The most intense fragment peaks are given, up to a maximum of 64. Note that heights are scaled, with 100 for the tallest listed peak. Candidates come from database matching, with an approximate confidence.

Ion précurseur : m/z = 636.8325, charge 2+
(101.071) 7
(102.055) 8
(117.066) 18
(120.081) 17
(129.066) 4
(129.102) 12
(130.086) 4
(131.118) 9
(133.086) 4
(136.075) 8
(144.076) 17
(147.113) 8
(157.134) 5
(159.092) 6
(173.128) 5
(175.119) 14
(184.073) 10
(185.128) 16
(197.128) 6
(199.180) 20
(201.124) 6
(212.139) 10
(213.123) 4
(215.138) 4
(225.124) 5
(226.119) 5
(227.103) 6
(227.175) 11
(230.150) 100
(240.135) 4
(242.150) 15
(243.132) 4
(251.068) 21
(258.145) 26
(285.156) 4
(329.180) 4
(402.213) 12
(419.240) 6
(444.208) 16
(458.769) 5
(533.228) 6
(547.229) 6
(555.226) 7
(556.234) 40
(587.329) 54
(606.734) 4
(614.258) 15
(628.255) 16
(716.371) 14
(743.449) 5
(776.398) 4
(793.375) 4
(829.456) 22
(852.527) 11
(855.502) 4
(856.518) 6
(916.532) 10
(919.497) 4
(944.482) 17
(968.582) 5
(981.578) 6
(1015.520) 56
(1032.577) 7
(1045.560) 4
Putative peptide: [Carbamidomethyl]-SIADLEPAPFR
Chance of being right: 70%
Other contenders: nothing close
Precursor neutral mass: 1271.650 Da
Peak labels: 230.150 (a2); 1015.520 (y9); 587.329 (y5); 258.145 (b2); 829.456 (y7); 117.066 (a1); 120.081 (immonium F); 944.482 (y8); 185.128 (internal IA); 444.208 (b4); 175.119 (y1); 716.371 (y6); 402.213 (y3-NH3); 102.055 (immonium E); 419.240 (y3); 227.103 (internal EP); 225.124 (internal LE-H2O); 157.134 (internal IA-CO); 240.135 (b2-H2O); 329.180 (b3); 243.132 (internal LE); 215.138 (internal LE-CO)

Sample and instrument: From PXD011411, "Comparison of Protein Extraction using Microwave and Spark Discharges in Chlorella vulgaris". The sample was obtained from Chlorella vulgaris. Sample conditions: material: whole cells; treatment: spark discharge; extract: pellet; time: directly processed. Digestion of the proteins employed trypsin. Note that the data were acquired on Q Exactive with HCD fragmentation.